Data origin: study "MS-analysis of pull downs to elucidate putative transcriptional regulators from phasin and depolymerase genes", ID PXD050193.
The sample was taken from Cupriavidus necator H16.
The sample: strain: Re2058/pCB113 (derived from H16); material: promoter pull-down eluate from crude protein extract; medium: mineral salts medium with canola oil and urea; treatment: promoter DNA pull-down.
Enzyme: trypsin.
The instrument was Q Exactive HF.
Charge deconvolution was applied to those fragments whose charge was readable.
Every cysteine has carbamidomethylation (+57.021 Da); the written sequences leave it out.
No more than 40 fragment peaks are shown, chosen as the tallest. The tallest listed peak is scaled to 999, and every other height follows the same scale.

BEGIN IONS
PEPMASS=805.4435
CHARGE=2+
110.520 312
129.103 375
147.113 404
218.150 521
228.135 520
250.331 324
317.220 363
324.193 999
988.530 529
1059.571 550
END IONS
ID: [-17.0265]-QIVLNAGEEASVVVAK (confidence 0.90)
Modifications: cyclisation to pyroglutamate on the N-terminus | Elemental formula: C71H120N18O24 | Mass error: +0.1 ppm | Organism: Cupriavidus necator | Order not fixed by the main ion series: Q1-V3, L4-N5, G7-V13
Fragment matches:
y1	147.11
y2	218.15
y3	317.22
y10	988.53
y11	1059.57
b3	324.19
y1-H2O	129.10
int. LN	228.14